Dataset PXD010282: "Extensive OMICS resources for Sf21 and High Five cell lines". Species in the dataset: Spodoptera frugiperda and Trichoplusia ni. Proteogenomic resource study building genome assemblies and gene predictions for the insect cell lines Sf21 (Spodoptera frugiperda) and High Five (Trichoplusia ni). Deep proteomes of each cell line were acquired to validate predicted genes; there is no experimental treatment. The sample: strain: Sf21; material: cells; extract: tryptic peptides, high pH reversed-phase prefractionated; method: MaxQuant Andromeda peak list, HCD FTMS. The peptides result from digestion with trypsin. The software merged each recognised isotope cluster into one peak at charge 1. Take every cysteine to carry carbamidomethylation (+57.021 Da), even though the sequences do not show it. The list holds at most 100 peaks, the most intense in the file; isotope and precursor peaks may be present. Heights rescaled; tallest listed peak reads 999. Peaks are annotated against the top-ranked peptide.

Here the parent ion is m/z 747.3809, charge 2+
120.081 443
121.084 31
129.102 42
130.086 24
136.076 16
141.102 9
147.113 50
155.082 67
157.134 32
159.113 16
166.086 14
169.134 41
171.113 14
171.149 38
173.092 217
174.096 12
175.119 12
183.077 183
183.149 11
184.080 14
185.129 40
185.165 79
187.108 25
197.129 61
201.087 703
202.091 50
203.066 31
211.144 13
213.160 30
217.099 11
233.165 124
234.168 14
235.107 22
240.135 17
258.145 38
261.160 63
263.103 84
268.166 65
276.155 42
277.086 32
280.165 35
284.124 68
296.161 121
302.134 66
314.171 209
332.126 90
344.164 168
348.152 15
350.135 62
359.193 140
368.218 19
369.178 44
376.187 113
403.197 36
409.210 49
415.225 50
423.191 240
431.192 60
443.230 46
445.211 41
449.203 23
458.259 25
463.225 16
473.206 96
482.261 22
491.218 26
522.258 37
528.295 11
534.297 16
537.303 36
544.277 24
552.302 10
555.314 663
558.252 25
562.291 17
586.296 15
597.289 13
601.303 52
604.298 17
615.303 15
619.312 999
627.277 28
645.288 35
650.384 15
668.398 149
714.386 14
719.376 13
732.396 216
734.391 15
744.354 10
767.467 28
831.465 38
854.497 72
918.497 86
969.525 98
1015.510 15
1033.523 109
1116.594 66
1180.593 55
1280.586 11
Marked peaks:
m/z 147.113: y1
m/z 276.155: y2
m/z 423.191: y3
m/z 522.258: y4
m/z 619.312: y5
m/z 732.396: y6
m/z 831.465: y7
m/z 918.497: y8
m/z 1033.523: y9
m/z 1180.593: y10
m/z 201.087: b2
m/z 314.171: b3
m/z 129.102: y1-H2O
m/z 130.086: y1-NH3
m/z 258.145: y2-H2O
m/z 359.193: y3-CH4SO
m/z 458.259: y4-CH4SO
m/z 555.314: y5-CH4SO
m/z 601.303: y5-H2O
m/z 668.398: y6-CH4SO
m/z 714.386: y6-H2O
m/z 767.467: y7-CH4SO
m/z 854.497: y8-CH4SO
m/z 969.525: y9-CH4SO
m/z 1015.510: y9-H2O
m/z 1116.594: y10-CH4SO
m/z 183.077: b2-H2O
m/z 296.161: b3-H2O
m/z 443.230: b4-H2O
m/z 558.252: b5-H2O
m/z 645.288: b6-H2O
m/z 744.354: b7-H2O
m/z 173.092: a2
m/z 157.134: int(AL-CO)
m/z 159.113: int(SV-CO)
m/z 169.134: int(PV-CO)
m/z 183.149: int(IP-CO)
m/z 185.129: int(AL)
m/z 185.165: int(VI-CO)
m/z 187.108: int(SV)
m/z 197.129: int(PV)
m/z 203.066: int(DS)
m/z 211.144: int(IP)
m/z 213.160: int(VI)
m/z 233.165: int(LF-CO)
m/z 235.107: int(FD-CO)
m/z 261.160: int(LF)
m/z 263.103: int(FD)
m/z 277.086: int(M[+15.9949]E)
m/z 284.124: int(DSV-H2O)
m/z 302.134: int(DSV)
m/z 332.126: int(FDS-H2O)
m/z 344.164: int(PVM[+15.9949])
m/z 350.135: int(FDS)
m/z 376.187: int(LFD)
m/z 449.203: int(FDSV)
m/z 473.206: int(PVM[+15.9949]E)
m/z 120.081: immonium F
m/z 121.084: immonium F M+1
m/z 174.096: a2 M+1
m/z 184.080: b2-H2O M+1
m/z 202.091: b2 M+1
m/z 234.168: int(LF-CO) M+1
Ranking:
1) EALFDSVIPVM[+15.9949]EK	firm
Monoisotopic mass: 1492.7483 Da
Precursor mass error: -0.7 ppm
Explained intensity: 88%
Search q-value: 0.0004
Neutral mass: 1492.747 Da